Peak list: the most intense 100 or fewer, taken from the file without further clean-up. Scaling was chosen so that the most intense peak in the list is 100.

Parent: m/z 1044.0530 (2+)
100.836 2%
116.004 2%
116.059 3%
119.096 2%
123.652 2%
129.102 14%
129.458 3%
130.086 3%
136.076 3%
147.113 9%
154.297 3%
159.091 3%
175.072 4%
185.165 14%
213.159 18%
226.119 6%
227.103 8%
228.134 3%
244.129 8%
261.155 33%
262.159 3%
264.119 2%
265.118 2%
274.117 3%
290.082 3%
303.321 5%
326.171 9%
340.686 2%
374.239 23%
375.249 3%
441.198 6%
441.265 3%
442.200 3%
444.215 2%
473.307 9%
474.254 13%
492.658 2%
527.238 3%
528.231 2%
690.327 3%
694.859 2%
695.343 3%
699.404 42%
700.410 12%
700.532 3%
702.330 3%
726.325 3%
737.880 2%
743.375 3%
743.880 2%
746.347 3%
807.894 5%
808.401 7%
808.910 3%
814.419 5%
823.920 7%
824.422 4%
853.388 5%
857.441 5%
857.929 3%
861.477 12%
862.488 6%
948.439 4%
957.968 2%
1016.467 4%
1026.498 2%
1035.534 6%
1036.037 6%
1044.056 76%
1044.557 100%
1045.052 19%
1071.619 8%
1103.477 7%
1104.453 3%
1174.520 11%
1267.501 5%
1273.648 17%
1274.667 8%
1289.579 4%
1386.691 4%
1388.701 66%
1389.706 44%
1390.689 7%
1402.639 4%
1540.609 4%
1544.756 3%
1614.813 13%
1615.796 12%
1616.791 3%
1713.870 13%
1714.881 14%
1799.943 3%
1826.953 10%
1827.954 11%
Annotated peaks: 129.102 (y1-H2O), 130.086 (y1-NH3), 136.076 (imm(Y)), 147.113 (y1), 185.165 (a2), 213.159 (b2), 227.103 (int(PE)), 228.134 (int(IN)), 244.129 (y2-NH3), 261.155 (y2), 262.159 (y2 13C), 265.118 (int(YT)), 326.171 (int(PEV)), 374.239 (y3), 441.198 (int(DPEV)), 441.265 (b4), 442.200 (int(DPEV) 13C), 473.307 (y4), 528.231 (int(PISDD)), 694.859 (b12++), 699.404 (y6), 700.410 (y6 13C), 743.375 (b13++), 743.880 (b13++ 13C), 807.894 (b14++), 808.401 (b14++ 13C), 814.419 (y7), 823.920 (y14++), 824.422 (y14++ 13C), 857.441 (b15++), 861.477 (b7), 862.488 (b7 13C), 1035.534 (parent-NH3++), 1036.037 (parent-NH3++ 13C), 1044.056 (parent++), 1044.557 (parent++ 13C), 1045.052 (parent++ 13C2), 1071.619 (b9), 1388.701 (b12), 1389.706 (b12 13C), 1614.813 (b14), 1713.870 (b15), 1714.881 (b15 13C), 1826.953 (b16), 1827.954 (b16 13C)
Candidates: {"VLLDYTRPISDDPEVINK": 0.99}
PTMs: none
Theoretical neutral mass: 2086.0946 Da
Mass error: -1.5 ppm
Intensity explained: 77%
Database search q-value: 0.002
Observed mass: 2086.091 Da
Specificity: one end was not made by the enzyme
Order not shown by the fragments: V1-L2, L3-D4, Y5-R7, P8-I9, S10-D11

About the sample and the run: The proteins underwent trypsin digestion. Tandem mass spectra were obtained by HCD.